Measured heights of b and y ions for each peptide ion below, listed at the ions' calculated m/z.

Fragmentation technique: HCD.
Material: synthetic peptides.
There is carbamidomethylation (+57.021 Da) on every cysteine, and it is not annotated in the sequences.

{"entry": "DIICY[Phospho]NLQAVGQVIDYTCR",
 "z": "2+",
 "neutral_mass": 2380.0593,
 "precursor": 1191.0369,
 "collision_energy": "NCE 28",
 "mz_array": [1636.811, 1522.768, 1409.684, 1281.626, 1270.554, 1210.589, 1171.485, 1111.520, 1100.448, 1054.499, 972.390, 926.440, 859.306, 827.372, 714.288, 599.261, 502.233, 436.197, 342.202, 335.150, 229.118, 175.119],
 "intensity_array": [100, 70, 230, 430, 70, 410, 160, 1000, 30, 100, 200, 170, 120, 240, 320, 210, 30, 170, 110, 40, 90, 20],
 "ann": ["y14", "y13", "y12", "y11", "b10", "y10", "b9", "y9", "b8", "y8", "b7", "y7", "b6", "y6", "y5", "y4", "b4", "y3", "b3", "y2", "b2", "y1"]}

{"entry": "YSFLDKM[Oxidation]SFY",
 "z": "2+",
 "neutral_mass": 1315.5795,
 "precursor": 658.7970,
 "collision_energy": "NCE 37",
 "mz_array": [1153.523, 1066.491, 988.444, 919.423, 901.412, 806.339, 754.377, 691.312, 626.282, 563.217, 511.255, 416.182, 398.171, 329.150, 251.103, 182.081],
 "intensity_array": [60, 100, 80, 170, 110, 360, 90, 240, 150, 90, 100, 40, 260, 390, 840, 1000],
 "ann": ["y9", "y8", "b8", "y7", "b7", "y6", "b6", "y5", "b5", "y4", "b4", "y3", "b3", "y2", "b2", "y1"]}

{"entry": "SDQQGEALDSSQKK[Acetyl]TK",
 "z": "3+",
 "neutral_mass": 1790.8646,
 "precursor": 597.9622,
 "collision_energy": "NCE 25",
 "mz_array": [963.511, 852.924, 848.484, 795.410, 731.381, 667.352, 645.247, 638.841, 574.320, 538.801, 516.205, 482.259, 459.183, 424.745, 418.266, 331.125, 203.066],
 "intensity_array": [20, 30, 20, 230, 530, 1000, 10, 100, 190, 70, 10, 50, 90, 50, 10, 100, 160],
 "ann": ["y8", "y15²⁺", "y7", "y14²⁺", "y13²⁺", "y12²⁺", "b6", "y11²⁺", "y10²⁺", "y9²⁺", "b5", "y8²⁺", "b4", "y7²⁺", "y3", "b3", "b2"]}

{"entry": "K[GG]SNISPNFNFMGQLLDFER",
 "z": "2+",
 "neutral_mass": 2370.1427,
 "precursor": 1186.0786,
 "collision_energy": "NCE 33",
 "mz_array": [1814.853, 1727.821, 1516.725, 1369.657, 1255.614, 1108.546, 1002.500, 977.505, 864.414, 792.425, 679.341, 644.336, 566.257, 557.304, 451.230, 444.220, 330.177, 304.162, 175.119],
 "intensity_array": [450, 1000, 210, 320, 320, 370, 130, 580, 130, 230, 340, 480, 380, 400, 720, 360, 200, 260, 250],
 "ann": ["y15", "y14", "y12", "y11", "y10", "y9", "b8", "y8", "y14²⁺", "y6", "y5", "b5", "y4", "b4", "y3", "b3", "b2", "y2", "y1"]}

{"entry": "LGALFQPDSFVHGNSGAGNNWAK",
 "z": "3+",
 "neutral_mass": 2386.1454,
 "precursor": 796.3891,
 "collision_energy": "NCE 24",
 "mz_array": [1212.550, 1137.538, 1109.027, 1075.492, 1073.509, 1018.470, 1016.967, 943.432, 879.403, 830.877, 773.363, 689.337, 656.313, 630.361, 606.779, 518.272, 502.302, 355.234, 242.150, 218.150, 171.113, 147.113],
 "intensity_array": [30, 40, 20, 40, 40, 80, 390, 150, 1000, 30, 50, 10, 10, 100, 40, 10, 70, 100, 250, 10, 60, 10],
 "ann": ["y12", "y22²⁺", "y21²⁺", "y11", "y20²⁺", "y10", "y19²⁺", "y18²⁺", "y17²⁺", "y16²⁺", "y15²⁺", "y6", "y13²⁺", "b6", "y12²⁺", "y4", "b5", "b4", "b3", "y2", "b2", "y1"]}

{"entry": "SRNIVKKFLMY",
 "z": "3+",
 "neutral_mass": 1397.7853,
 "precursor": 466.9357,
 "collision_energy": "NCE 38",
 "mz_array": [973.594, 829.464, 826.526, 701.369, 698.431, 609.363, 570.336, 543.843, 487.301, 471.267, 413.767, 358.183, 313.122, 244.140, 182.081],
 "intensity_array": [39, 92, 145, 26, 368, 79, 395, 263, 224, 803, 92, 631, 79, 118, 1000],
 "ann": ["b8", "y6", "b7", "y5", "b6", "b10²⁺", "b5", "b9²⁺", "b8²⁺", "b4", "b7²⁺", "b3", "y2", "b2", "y1"]}

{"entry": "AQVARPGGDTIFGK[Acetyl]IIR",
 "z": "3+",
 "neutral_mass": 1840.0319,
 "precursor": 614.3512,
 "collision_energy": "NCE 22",
 "mz_array": [1213.632, 1066.564, 953.480, 888.567, 852.432, 833.967, 821.475, 777.425, 775.482, 771.941, 736.423, 720.883, 658.372, 635.831, 628.414, 607.320, 571.393, 533.786, 526.310, 477.244, 444.787, 401.287, 388.245, 314.711, 299.171, 288.203, 200.103, 175.119],
 "intensity_array": [10, 120, 120, 20, 20, 20, 1000, 40, 450, 360, 30, 40, 50, 20, 210, 100, 20, 160, 30, 130, 40, 20, 210, 10, 50, 30, 250, 30],
 "ann": ["b12", "b11", "b10", "y7", "b9", "b16²⁺", "y15²⁺", "b15²⁺", "y6", "y14²⁺", "y13²⁺", "b14²⁺", "y12²⁺", "b13²⁺", "y5", "b12²⁺", "y4", "b11²⁺", "b5", "b10²⁺", "y7²⁺", "y3", "y6²⁺", "y5²⁺", "b3", "y2", "b2", "y1"]}

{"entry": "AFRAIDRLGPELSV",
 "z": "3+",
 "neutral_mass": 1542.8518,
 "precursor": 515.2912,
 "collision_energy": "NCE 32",
 "mz_array": [714.403, 713.894, 674.362, 670.378, 613.836, 549.811, 549.314, 500.788, 415.735, 375.214, 219.113, 205.118, 118.086],
 "intensity_array": [260, 350, 40, 330, 1000, 20, 40, 70, 20, 20, 40, 210, 190],
 "ann": ["y7", "b13²⁺", "b6", "b12²⁺", "b11²⁺", "y10²⁺", "b10²⁺", "b9²⁺", "b7²⁺", "b3", "b2", "y2", "y1"]}

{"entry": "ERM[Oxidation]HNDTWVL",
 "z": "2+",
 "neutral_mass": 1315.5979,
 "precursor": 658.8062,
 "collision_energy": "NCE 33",
 "mz_array": [1185.511, 1086.442, 900.363, 799.315, 684.288, 593.259, 570.245, 543.725, 450.685, 400.161, 342.648, 286.151, 231.170, 132.102],
 "intensity_array": [20, 210, 610, 310, 70, 80, 180, 430, 1000, 720, 110, 130, 200, 70],
 "ann": ["b9", "b8", "b7", "b6", "b5", "b9²⁺", "b4", "b8²⁺", "b7²⁺", "b6²⁺", "b5²⁺", "b2", "y2", "y1"]}

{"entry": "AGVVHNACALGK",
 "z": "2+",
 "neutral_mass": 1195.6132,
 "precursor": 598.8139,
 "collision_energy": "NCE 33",
 "mz_array": [1050.515, 993.493, 969.493, 880.409, 870.425, 809.372, 733.366, 649.342, 619.323, 578.305, 563.295, 548.286, 534.785, 485.250, 464.262, 440.708, 435.716, 405.190, 388.255, 327.203, 317.218, 228.134, 204.134, 147.113],
 "intensity_array": [140, 290, 280, 660, 1000, 260, 940, 170, 300, 180, 140, 160, 70, 400, 230, 60, 830, 50, 140, 110, 330, 750, 970, 340],
 "ann": ["b11", "b10", "y9", "b9", "y8", "b8", "y7", "b7", "y6", "b6", "y11²⁺", "y5", "y10²⁺", "y9²⁺", "b5", "b9²⁺", "y8²⁺", "b8²⁺", "y4", "b4", "y3", "b3", "y2", "y1"]}

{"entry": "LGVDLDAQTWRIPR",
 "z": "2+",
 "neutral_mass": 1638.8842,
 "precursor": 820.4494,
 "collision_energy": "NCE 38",
 "mz_array": [1255.643, 1142.607, 1027.580, 828.484, 763.907, 735.397, 685.862, 628.349, 613.319, 571.807, 514.293, 498.292, 478.775, 385.256, 385.208, 272.172, 270.181, 175.119, 171.113],
 "intensity_array": [30, 50, 30, 20, 80, 20, 70, 470, 20, 60, 1000, 20, 20, 80, 150, 240, 40, 260, 100],
 "ann": ["b11", "y9", "y8", "y6", "y13²⁺", "y12²⁺", "y11²⁺", "y10²⁺", "b6", "y9²⁺", "y8²⁺", "b5", "y7²⁺", "y3", "b4", "y2", "b3", "y1", "b2"]}

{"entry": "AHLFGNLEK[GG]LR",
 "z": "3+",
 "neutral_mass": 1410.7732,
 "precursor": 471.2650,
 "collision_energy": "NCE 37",
 "mz_array": [943.532, 772.468, 753.404, 659.383, 640.320, 530.341, 526.277, 469.256, 322.187, 288.203, 209.103, 175.119],
 "intensity_array": [60, 150, 80, 790, 370, 860, 180, 120, 690, 380, 1000, 450],
 "ann": ["y7", "y5", "b7", "y4", "b6", "y3", "b5", "b4", "b3", "y2", "b2", "y1"]}

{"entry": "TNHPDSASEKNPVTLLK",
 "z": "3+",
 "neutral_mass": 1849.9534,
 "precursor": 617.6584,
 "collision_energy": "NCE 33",
 "mz_array": [1401.758, 1286.731, 1199.699, 1181.518, 1128.662, 1067.475, 1041.630, 939.380, 912.588, 852.931, 818.439, 810.338, 796.389, 784.493, 749.909, 739.847, 723.306, 701.383, 689.323, 670.450, 652.269, 643.869, 639.789, 591.263, 573.397, 565.237, 564.835, 534.241, 474.329, 456.797, 373.281, 353.157, 335.729, 260.197, 216.098, 187.144, 147.113],
 "intensity_array": [20, 20, 10, 40, 70, 80, 50, 250, 130, 20, 160, 110, 90, 460, 860, 70, 120, 90, 60, 1000, 40, 170, 30, 180, 50, 70, 40, 10, 270, 100, 140, 790, 170, 270, 110, 10, 400],
 "ann": ["y13", "y12", "y11", "b11", "y10", "b10", "y9", "b9", "y8", "b16²⁺", "y15²⁺", "b8", "b15²⁺", "y7", "y14²⁺", "b14²⁺", "b7", "y13²⁺", "b13²⁺", "y6", "b6", "y12²⁺", "b12²⁺", "b11²⁺", "y5", "b5", "y10²⁺", "b10²⁺", "y4", "y8²⁺", "y3", "b3", "y6²⁺", "y2", "b2", "y3²⁺", "y1"]}